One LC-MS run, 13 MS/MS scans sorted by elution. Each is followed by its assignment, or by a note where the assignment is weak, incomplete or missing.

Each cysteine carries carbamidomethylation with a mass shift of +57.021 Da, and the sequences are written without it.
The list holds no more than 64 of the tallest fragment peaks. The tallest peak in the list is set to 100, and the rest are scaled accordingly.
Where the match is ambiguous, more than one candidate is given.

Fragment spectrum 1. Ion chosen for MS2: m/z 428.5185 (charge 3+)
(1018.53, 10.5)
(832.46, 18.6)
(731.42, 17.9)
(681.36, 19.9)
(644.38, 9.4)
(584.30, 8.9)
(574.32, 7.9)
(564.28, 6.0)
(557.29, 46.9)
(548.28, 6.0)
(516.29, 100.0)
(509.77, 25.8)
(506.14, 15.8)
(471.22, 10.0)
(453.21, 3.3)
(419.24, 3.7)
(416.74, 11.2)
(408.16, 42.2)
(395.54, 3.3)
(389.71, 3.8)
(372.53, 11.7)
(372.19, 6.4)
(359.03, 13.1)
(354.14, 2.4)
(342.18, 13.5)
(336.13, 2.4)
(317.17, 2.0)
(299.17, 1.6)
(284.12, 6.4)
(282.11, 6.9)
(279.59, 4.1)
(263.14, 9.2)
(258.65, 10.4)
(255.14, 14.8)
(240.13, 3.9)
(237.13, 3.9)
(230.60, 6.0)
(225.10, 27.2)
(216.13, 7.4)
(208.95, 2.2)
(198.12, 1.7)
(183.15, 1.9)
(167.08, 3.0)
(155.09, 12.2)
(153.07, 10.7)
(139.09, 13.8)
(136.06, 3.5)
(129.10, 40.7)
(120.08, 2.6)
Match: HSS[Phospho]NPPLESHV (prob. 95%)
Fragment matches: 255.14 [y2] | 342.18 [y3] | 471.22 [y4] | 584.30 [y5] | 681.36 [y6] | 389.71 [y7++] | 225.10 [b2] | 506.14 [b4] | 237.13 [y2-H2O] | 453.21 [y4-H2O] | 408.16 [b4-H3PO4] | 336.13 [internal ESH-H2O] | 354.14 [internal ESH] | 564.28 [internal PLESH]

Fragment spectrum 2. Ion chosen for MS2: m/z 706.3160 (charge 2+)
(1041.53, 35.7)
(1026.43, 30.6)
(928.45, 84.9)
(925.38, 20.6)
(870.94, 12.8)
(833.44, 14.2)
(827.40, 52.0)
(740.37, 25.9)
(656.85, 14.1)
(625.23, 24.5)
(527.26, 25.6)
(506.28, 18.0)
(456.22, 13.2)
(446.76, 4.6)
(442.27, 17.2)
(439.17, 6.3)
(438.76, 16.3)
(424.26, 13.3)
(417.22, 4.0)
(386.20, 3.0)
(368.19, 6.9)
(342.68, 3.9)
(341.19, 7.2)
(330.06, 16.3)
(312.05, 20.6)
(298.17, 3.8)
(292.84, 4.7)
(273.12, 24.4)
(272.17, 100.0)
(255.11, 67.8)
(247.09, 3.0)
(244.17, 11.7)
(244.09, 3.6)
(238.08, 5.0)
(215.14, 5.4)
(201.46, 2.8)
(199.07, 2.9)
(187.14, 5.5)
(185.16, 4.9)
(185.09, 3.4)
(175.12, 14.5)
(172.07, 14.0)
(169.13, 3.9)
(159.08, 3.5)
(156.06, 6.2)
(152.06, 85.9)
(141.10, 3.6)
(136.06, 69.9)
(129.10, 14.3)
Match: NGTLTSNVADS[Phospho]PR (prob. 99%)
Fragment matches: 175.12 [y1] | 272.17 [y2] | 439.17 [y3] | 625.23 [y5] | 925.38 [y8] | 1026.43 [y9] | 172.07 [b2] | 273.12 [b3] | 386.20 [b4] | 341.19 [y3-H3PO4] | 456.22 [y4-H3PO4] | 527.26 [y5-H3PO4] | 740.37 [y7-H3PO4] | 827.40 [y8-H3PO4] | 928.45 [y9-H3PO4] | 1041.53 [y10-H3PO4] | 255.11 [b3-H2O] | 368.19 [b4-H2O] | 159.08 [internal GT] | 187.14 [internal TL-CO] | 215.14 [internal TL]

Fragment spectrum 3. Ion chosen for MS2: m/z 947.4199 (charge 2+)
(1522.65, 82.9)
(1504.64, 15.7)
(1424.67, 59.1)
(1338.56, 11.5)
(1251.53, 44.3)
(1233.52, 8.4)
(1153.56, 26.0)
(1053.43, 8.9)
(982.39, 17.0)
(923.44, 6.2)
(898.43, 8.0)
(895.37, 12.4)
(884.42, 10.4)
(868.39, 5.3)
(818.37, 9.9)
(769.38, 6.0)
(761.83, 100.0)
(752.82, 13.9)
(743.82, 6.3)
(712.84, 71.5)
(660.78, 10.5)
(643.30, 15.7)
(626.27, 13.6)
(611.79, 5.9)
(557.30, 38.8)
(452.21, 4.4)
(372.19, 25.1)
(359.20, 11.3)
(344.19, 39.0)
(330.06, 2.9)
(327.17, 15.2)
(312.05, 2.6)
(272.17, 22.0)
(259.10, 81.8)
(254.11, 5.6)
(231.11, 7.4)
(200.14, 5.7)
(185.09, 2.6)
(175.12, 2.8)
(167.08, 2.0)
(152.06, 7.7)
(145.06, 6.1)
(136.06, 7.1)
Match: SGNIPSSPTASGGGS[Phospho]PTSPR (prob. 99%)
Fragment matches: 175.12 [y1] | 272.17 [y2] | 359.20 [y3] | 557.30 [y5] | 895.37 [y9] | 982.39 [y10] | 1053.43 [y11] | 1251.53 [y13] | 626.27 [y13++] | 1338.56 [y14] | 1522.65 [y16] | 761.83 [y16++] | 818.37 [y17++] | 145.06 [b2] | 259.10 [b3] | 372.19 [b4] | 643.30 [b7] | 884.42 [y10-H3PO4] | 1153.56 [y13-H3PO4] | 1233.52 [y13-H2O] | 660.78 [y14-H2O++] | 1424.67 [y16-H3PO4] | 1504.64 [y16-H2O] | 712.84 [y16-H3PO4++] | 752.82 [y16-H2O++] | 769.38 [y17-H3PO4++] | 452.21 [b5-NH3] | 231.11 [a3] | 344.19 [a4] | 898.43 [prec-H3PO4++] | 167.08 [internal PS-H2O] | 185.09 [internal PS]

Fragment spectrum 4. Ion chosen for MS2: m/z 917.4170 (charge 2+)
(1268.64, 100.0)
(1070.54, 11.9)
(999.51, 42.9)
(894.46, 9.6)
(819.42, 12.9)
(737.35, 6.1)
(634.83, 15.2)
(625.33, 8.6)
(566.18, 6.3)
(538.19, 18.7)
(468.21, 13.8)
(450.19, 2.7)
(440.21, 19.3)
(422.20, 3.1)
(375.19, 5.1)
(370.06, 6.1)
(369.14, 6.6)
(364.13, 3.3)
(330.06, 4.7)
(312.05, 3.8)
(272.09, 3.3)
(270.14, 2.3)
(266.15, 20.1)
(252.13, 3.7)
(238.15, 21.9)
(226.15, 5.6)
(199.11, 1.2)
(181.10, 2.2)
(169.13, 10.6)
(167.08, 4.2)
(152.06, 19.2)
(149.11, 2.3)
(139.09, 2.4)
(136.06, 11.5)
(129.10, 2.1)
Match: SDS[Phospho]PVPTAPTSGGPKPSTA (prob. 70%); alternatively S[Phospho]DSPVPTAPTSGGPKPSTA (prob. 15%)
Same sequence; the site is what is uncertain.
Fragment matches (first sequence): 375.19 [y4] | 999.51 [y11] | 1070.54 [y12] | 1268.64 [y14] | 634.83 [y14++] | 370.06 [b3] | 566.18 [b5] | 272.09 [b3-H3PO4] | 369.14 [b4-H3PO4] | 468.21 [b5-H3PO4] | 737.35 [b8-H3PO4] | 538.19 [a5] | 181.10 [internal PT-H2O] | 199.11 [internal PT] | 226.15 [internal PK] | 252.13 [internal PTA-H2O] | 270.14 [internal PTA] | 364.13 [internal S[Phospho]PV]

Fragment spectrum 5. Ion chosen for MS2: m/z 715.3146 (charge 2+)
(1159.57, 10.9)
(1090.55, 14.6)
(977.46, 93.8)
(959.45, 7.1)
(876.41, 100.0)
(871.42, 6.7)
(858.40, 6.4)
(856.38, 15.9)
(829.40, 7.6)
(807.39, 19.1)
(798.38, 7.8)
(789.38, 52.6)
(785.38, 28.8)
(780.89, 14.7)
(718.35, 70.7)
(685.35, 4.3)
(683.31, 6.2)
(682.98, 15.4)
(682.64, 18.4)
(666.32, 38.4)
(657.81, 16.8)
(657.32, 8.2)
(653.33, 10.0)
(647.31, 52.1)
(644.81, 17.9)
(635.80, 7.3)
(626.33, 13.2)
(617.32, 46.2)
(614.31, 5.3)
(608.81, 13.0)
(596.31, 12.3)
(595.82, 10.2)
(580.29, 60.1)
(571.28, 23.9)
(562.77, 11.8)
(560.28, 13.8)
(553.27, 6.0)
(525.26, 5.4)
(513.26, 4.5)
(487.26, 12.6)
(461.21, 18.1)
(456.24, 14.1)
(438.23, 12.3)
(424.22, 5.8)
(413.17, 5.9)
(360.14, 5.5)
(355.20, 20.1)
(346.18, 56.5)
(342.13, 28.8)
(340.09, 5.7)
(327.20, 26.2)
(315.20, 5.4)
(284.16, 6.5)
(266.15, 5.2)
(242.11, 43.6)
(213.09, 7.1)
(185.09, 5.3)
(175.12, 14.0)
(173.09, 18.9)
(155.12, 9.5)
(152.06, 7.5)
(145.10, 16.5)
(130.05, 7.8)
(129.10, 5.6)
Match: TAS[Phospho]LTSAASVDGNR (prob. 90%)
Fragment matches: 175.12 [y1] | 346.18 [y3] | 461.21 [y4] | 560.28 [y5] | 647.31 [y6] | 718.35 [y7] | 789.38 [y8] | 876.41 [y9] | 977.46 [y10] | 1090.55 [y11] | 173.09 [b2] | 340.09 [b3] | 858.40 [y9-H2O] | 959.45 [y10-H2O] | 1159.57 [y12-H3PO4] | 580.29 [y12-H3PO4++] | 242.11 [b3-H3PO4] | 355.20 [b4-H3PO4] | 456.24 [b5-H3PO4] | 614.31 [b7-H3PO4] | 685.35 [b8-H3PO4] | 145.10 [a2]

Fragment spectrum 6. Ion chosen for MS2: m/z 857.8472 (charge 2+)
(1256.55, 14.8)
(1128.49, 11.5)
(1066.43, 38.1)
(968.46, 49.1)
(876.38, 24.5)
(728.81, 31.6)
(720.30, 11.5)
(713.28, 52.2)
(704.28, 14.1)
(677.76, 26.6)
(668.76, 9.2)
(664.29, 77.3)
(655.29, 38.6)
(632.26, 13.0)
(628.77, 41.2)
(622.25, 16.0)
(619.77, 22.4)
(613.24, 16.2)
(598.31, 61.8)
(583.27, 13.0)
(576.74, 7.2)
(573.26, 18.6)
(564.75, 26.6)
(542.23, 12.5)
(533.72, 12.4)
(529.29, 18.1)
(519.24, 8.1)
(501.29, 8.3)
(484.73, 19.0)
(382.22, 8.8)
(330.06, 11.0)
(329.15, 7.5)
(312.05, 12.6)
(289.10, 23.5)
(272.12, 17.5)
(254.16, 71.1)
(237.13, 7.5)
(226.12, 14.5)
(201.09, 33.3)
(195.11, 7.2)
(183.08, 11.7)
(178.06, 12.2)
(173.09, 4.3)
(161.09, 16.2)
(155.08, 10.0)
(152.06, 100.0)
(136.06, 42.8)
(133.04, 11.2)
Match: RPQFS[Phospho]PTGDCQAEAA (prob. 98%)
Fragment matches: 161.09 [y2] | 254.16 [b2] | 382.22 [b3] | 529.29 [b4] | 1066.43 [b9] | 533.72 [b9++] | 677.76 [b11++] | 713.28 [b12++] | 272.12 [y3-H2O] | 237.13 [b2-NH3] | 598.31 [b5-H3PO4] | 876.38 [b7-H2O] | 968.46 [b9-H3PO4] | 484.73 [b9-H3PO4++] | 1128.49 [b10-H3PO4] | 564.75 [b10-H3PO4++] | 1256.55 [b11-H3PO4] | 628.77 [b11-H3PO4++] | 668.76 [b11-H2O++] | 664.29 [b12-H3PO4++] | 704.28 [b12-H2O++] | 728.81 [b13-H3PO4++] | 501.29 [a4] | 173.09 [internal AE-CO] | 183.08 [internal AE-H2O] | 201.09 [internal AE] | 226.12 [internal PQ] | 289.10 [internal CQ] | 329.15 [internal QAE] | 133.04 [immonium C(cam)]

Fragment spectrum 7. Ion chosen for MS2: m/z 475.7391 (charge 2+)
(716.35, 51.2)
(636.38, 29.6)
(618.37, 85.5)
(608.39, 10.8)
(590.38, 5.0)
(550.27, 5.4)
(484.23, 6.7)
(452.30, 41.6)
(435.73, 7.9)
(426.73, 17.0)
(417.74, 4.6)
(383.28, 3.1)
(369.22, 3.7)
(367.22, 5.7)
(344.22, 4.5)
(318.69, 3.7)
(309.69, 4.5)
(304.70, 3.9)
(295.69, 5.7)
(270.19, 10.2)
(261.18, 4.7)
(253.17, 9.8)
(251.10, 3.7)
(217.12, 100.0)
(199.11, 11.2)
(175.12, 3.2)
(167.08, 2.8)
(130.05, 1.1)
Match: LRLS[Phospho]PSPT (prob. 99%)
Fragment matches: 217.12 [y2] | 270.19 [b2] | 383.28 [b3] | 550.27 [b4] | 199.11 [y2-H2O] | 253.17 [b2-NH3] | 452.30 [b4-H3PO4] | 636.38 [b6-H3PO4] | 716.35 [b6-H2O] | 318.69 [b6-H3PO4++] | 367.22 [b7-H3PO4++]

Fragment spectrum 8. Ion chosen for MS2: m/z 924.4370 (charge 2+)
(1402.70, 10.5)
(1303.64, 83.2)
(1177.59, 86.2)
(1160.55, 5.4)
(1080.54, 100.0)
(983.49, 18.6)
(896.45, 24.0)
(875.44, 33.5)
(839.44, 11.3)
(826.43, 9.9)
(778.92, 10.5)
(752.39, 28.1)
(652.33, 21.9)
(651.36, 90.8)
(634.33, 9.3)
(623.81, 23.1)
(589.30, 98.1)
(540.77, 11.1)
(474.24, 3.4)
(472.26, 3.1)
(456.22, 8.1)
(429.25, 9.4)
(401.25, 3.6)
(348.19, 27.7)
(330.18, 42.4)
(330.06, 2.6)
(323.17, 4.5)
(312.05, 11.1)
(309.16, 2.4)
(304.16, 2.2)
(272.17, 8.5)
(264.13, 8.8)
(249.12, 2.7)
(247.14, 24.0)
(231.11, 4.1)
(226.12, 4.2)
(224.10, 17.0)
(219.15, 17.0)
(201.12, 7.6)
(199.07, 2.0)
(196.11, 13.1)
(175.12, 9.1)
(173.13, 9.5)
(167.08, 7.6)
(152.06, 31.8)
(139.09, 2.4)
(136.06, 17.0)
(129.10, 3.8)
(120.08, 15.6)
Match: VFTVGS[Phospho]PPSGSTPPQGPR (prob. 99%)
Fragment matches: 175.12 [y1] | 272.17 [y2] | 651.36 [y6] | 839.44 [y8] | 896.45 [y9] | 983.49 [y10] | 1080.54 [y11] | 540.77 [y11++] | 1177.59 [y12] | 589.30 [y12++] | 247.14 [b2] | 348.19 [b3] | 634.33 [y6-NH3] | 623.81 [y13-H3PO4++] | 1303.64 [y14-H3PO4] | 1402.70 [y15-H3PO4] | 330.18 [b3-H2O] | 429.25 [b4-H2O] | 219.15 [a2] | 875.44 [prec-H3PO4++] | 173.13 [internal TV-CO] | 201.12 [internal TV] | 226.12 [internal PQ] | 231.11 [internal FT-H2O] | 249.12 [internal FT] | 323.17 [internal PPQ]

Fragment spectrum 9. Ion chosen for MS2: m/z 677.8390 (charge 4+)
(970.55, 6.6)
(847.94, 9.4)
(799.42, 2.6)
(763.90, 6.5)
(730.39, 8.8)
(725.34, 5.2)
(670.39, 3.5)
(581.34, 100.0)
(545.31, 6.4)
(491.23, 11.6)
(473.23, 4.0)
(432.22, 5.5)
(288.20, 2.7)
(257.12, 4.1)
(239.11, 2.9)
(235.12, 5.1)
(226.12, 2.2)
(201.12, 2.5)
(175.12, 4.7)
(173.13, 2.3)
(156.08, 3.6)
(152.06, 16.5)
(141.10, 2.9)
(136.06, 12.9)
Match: SS[Phospho]PPVLQGPAPAGFSQHPGLLVPHTH (prob. 70%); alternatively S[Phospho]SPPVLQGPAPAGFSQHPGLLVPHTH (prob. 20%)
Same sequence; the site is what is uncertain.
Fragment matches (first sequence): 156.08 [y1] | 257.12 [y2] | 491.23 [y4] | 970.55 [y9] | 763.90 [y14++] | 799.42 [y15++] | 847.94 [y16++] | 239.11 [y2-H2O] | 473.23 [y4-H2O] | 545.31 [y10-H2O++] | 226.12 [internal GPA]

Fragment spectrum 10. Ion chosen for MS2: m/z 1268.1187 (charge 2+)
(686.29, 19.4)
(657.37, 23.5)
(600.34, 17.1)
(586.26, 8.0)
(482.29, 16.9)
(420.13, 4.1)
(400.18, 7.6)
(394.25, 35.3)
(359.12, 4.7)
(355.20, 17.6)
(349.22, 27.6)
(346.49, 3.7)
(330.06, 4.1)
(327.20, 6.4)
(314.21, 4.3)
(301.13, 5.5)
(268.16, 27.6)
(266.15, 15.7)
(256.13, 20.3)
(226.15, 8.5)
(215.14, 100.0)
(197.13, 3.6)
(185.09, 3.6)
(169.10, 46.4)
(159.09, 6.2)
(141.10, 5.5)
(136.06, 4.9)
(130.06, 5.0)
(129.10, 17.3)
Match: KPPAPPSPVQSQS[Phospho]PSTNWSPAVPV (prob. 20%); alternatively KPPAPPS[Phospho]PVQSQSPSTNWSPAVPV (prob. 20%); alternatively KPPAPPSPVQSQSPSTNWS[Phospho]PAVPV (prob. 10%)
Same sequence; the site is what is uncertain.
Fragment matches (first sequence): 215.14 [y2] | 314.21 [y3] | 482.29 [y5] | 226.15 [b2] | 394.25 [b4] | 197.13 [y2-H2O] | 657.37 [b7-H2O] | 141.10 [internal PA-CO] | 169.10 [internal PA] | 185.09 [internal PS] | 256.13 [internal SPA] | 266.15 [internal PPA] | 268.16 [internal PAV] | 301.13 [internal NW] | 355.20 [internal SPAV] | 400.18 [internal PSTN] | 586.26 [internal PSTNW] | 159.09 [immonium W]

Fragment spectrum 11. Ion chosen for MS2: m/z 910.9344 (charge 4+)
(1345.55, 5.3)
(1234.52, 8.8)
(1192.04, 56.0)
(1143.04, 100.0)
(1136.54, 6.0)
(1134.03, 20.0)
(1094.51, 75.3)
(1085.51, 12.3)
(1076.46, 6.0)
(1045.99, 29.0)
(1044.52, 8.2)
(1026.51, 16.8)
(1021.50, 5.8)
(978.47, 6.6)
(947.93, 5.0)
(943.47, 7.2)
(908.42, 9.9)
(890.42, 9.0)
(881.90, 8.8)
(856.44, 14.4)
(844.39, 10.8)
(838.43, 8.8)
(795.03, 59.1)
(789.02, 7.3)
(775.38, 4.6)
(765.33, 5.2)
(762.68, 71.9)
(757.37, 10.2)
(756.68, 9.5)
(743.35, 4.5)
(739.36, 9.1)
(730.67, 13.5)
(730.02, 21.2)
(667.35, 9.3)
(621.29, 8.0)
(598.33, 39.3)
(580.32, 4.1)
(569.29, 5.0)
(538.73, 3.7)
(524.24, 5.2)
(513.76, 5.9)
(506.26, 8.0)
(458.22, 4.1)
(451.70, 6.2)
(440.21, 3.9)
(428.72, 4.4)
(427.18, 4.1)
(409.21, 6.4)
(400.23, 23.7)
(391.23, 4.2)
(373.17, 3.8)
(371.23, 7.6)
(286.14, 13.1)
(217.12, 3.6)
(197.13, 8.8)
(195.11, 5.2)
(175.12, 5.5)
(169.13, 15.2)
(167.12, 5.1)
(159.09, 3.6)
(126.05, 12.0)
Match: IGDISTSTVSTPVPPPVDDTWLQSASSHS[Phospho]PTPQR (prob. 85%)
Fragment matches: 175.12 [y1] | 400.23 [y3] | 598.33 [y5] | 765.33 [y6] | 451.70 [y7++] | 1076.46 [y9] | 538.73 [y9++] | 1234.52 [y11] | 881.90 [y15++] | 1192.04 [y21++] | 795.03 [y21+++] | 286.14 [b3] | 775.38 [b8] | 580.32 [y5-H2O] | 667.35 [y6-H3PO4] | 978.47 [y9-H3PO4] | 1136.54 [y11-H3PO4] | 1345.55 [y12-NH3] | 890.42 [y16-H3PO4++] | 947.93 [y17-H3PO4++] | 1045.99 [y19-H3PO4++] | 1143.04 [y21-H3PO4++] | 569.29 [b6-H2O] | 757.37 [b8-H2O] | 856.44 [b9-H2O] | 943.47 [b10-H2O] | 1044.52 [b11-H2O] | 167.12 [internal PP-CO] | 169.13 [internal PV-CO] | 195.11 [internal PP] | 197.13 [internal PV] | 373.17 [internal GDIS] | 391.23 [internal PVPP] | 409.21 [internal PPVD] | 427.18 [internal PVDD] | 506.26 [internal PPPVD] | 524.24 [internal PPVDD] | 621.29 [internal PPPVDD] | 159.09 [immonium W]

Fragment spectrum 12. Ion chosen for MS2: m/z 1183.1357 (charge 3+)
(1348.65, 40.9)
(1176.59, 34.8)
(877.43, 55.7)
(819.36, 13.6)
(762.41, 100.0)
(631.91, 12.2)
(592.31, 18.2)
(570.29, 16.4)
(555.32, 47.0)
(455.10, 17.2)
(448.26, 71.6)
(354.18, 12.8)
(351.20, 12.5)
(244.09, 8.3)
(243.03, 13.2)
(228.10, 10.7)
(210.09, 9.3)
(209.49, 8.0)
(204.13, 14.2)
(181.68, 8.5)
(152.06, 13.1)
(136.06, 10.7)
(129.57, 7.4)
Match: AS[Phospho]S[Phospho]TGTESSDDFEERDPDLGDGLEN[Deamidated]GLGSPFGK (prob. 90%)
Fragment matches: 204.13 [y2] | 351.20 [y3] | 448.26 [y4] | 592.31 [y6] | 762.41 [y8] | 877.43 [y9] | 1176.59 [y12] | 1348.65 [y14]

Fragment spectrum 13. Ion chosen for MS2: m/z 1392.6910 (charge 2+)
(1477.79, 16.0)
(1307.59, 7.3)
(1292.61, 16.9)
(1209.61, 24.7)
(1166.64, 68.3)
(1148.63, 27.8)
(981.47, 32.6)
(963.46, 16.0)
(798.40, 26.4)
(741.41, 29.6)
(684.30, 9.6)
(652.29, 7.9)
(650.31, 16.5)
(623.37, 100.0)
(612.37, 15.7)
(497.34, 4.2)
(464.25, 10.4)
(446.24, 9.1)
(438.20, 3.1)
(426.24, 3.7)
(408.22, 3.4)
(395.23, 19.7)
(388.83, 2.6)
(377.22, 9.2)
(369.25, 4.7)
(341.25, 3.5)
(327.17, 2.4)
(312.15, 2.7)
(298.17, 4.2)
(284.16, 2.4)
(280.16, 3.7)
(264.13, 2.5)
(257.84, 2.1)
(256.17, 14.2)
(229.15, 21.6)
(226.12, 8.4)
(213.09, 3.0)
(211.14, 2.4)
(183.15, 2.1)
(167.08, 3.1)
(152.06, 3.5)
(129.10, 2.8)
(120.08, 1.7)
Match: LAALKDEPQTVPDVPSFGES[Phospho]PPLSPI (prob. 70%); alternatively LAALKDEPQTVPDVPS[Phospho]FGESPPLSPI (prob. 20%)
Same sequence; the site is what is uncertain.
Fragment matches (first sequence): 229.15 [y2] | 623.37 [y6] | 1307.59 [y12] | 256.17 [b3] | 369.25 [b4] | 497.34 [b5] | 612.37 [b6] | 741.41 [b7] | 1166.64 [b11] | 1477.79 [b14] | 211.14 [y2-H2O] | 298.17 [y3-H2O] | 1209.61 [y12-H3PO4] | 1148.63 [b11-H2O] | 341.25 [a4] | 213.09 [internal PD] | 226.12 [internal PQ] | 284.16 [internal VPS] | 312.15 [internal VPD] | 327.17 [internal PQT] | 395.23 [internal PPLS] | 120.08 [immonium F]

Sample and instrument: In terms of species, the sample is from Homo sapiens. Recorded for this sample: material: cancer cell line. Digestion was done with trypsin. The data come from Q Exactive Plus.